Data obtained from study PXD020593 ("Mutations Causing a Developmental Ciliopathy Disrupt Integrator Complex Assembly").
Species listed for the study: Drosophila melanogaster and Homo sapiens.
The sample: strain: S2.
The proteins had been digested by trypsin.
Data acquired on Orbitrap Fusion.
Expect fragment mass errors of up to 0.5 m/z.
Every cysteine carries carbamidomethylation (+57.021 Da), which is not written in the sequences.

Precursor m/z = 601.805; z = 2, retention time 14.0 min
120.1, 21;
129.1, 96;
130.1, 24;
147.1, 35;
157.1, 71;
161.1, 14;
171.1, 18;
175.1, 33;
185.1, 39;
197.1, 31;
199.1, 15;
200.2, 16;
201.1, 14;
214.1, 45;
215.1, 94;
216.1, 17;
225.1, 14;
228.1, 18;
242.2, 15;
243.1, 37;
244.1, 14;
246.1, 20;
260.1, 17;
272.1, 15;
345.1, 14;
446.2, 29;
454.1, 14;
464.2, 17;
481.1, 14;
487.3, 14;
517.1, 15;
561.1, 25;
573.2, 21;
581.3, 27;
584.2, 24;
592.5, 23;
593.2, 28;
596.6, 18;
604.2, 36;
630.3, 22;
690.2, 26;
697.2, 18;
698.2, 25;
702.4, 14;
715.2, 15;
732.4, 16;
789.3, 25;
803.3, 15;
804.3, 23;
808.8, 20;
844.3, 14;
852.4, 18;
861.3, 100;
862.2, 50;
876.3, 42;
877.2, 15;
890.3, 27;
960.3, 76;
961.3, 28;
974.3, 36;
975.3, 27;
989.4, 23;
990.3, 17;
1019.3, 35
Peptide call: EIVGNEDTVAR
Probability: 99%
Modified residues: none
Labelled peaks: 861.3 = y8, 215.1 = a2, 960.3 = y9, 157.1 = y1-H2O, 862.2 = y8 iso1, 243.1 = b2, 175.1 = y1, 446.2 = y4, 961.3 = y9 iso1, 690.2 = y6, 561.1 = y5, 804.3 = y7, 246.1 = y2, 228.1 = y2-H2O, 844.3 = y8-NH3, 225.1 = b2-H2O, 345.1 = y3